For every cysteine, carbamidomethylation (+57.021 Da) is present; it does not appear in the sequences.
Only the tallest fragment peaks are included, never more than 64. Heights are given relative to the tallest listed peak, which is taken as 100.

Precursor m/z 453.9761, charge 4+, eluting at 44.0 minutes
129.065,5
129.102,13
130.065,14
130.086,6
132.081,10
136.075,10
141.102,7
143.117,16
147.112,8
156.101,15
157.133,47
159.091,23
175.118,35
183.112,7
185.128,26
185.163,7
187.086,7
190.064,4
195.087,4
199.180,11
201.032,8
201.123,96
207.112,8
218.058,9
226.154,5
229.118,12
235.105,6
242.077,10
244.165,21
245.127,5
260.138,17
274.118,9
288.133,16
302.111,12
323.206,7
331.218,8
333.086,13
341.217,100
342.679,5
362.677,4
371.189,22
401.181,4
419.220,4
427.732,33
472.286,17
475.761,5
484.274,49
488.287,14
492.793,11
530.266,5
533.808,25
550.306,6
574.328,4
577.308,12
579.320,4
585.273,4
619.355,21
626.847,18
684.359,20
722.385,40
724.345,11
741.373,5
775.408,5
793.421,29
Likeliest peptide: DIGCDWVIIGHSERR
Confidence: very strong, 99%
Mods: only the fixed ones | Calculated mass: 1811.8737 Da | Explained intensity: 37% | Bonds covered: 9 of 14 | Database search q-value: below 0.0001 | Protein match: Triosephosphate isomerase (PTTT1_LOCUS40567, A0A8J9T2Y1) | Organism: Phaeodactylum tricornutum | Precursor neutral mass: 1811.875 Da | Order not shown by the fragments: D1-I2, G3-D5, H11-E13
Fragment ions:
- imm W, 159.09
- y1, 175.12
- a2, 201.12
- b2, 229.12
- y2, 331.22
- internal-GCD, 333.09
- y5²⁺, 342.68
- y6-NH3²⁺, 362.68
- y6²⁺, 371.19
- internal-DWV, 401.18
- y7-NH3²⁺, 419.22
- y7²⁺, 427.73
- y8-NH3²⁺, 475.76
- y8²⁺, 484.27
- y4-NH3, 530.27
- y9²⁺, 533.81
- y10²⁺, 626.85
- y6-NH3, 724.35
- y6, 741.37

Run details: The sample was sourced from Phaeodactylum tricornutum. Sample conditions: material: cells. Peptides were generated by digestion with trypsin. Instrument: Q Exactive Plus.